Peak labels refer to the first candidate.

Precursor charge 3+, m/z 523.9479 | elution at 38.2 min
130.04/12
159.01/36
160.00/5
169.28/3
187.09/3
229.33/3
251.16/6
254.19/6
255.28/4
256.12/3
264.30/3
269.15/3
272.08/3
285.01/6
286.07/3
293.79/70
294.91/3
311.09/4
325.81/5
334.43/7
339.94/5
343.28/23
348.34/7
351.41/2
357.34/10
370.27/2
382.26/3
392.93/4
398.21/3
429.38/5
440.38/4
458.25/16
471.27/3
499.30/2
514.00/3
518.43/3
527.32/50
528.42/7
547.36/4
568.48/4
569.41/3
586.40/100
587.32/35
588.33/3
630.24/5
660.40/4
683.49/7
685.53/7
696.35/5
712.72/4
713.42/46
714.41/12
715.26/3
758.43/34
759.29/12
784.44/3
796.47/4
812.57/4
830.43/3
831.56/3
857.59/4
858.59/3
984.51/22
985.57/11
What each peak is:
y_4	586.40
y_4++	293.79
y_6 +GD	758.43
y_7 +V	857.59
y_7++	429.38
b_4	527.32
b_5 +W	713.42
b_5++	357.34
b_6 +V	812.57
b_8 +GD	984.51
y_1-NH3	130.04
y_3-H2O	471.27
b_2-NH3	269.15
b_3-NH3	382.26
b_5-NH3	696.35
imm(W)	159.01
b_4 M+1	528.42
y_4 M+1	587.32
b_5 M+1	714.41
y_6 M+1	759.29
y_7 M+1	858.59
b_8 M+1	985.57
First choice: ERIQWVGDPRWK
Probability correct: 98%
Modifications: none; Chemical formula: C72H108N22O18; Calculated mass: 1568.8212 Da; Error: +0.4 ppm; Bond coverage: 4 of 11; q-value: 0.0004; Source protein: Myelin protein P0 (Mpz, P27573); Taxon: Mus musculus

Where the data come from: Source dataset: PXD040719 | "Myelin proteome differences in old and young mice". Taxonomy: Mus musculus. Sample conditions: strain: C57BL/6J; material: sciatic nerve myelin fraction (pooled nerves); extract: myelin isolated by sucrose gradient ultracentrifugation. Proteolysis: trypsin. Instrument = Orbitrap Fusion Lumos; fragmentation = HCD. MS2 resolution: low (0.5 m/z tolerance).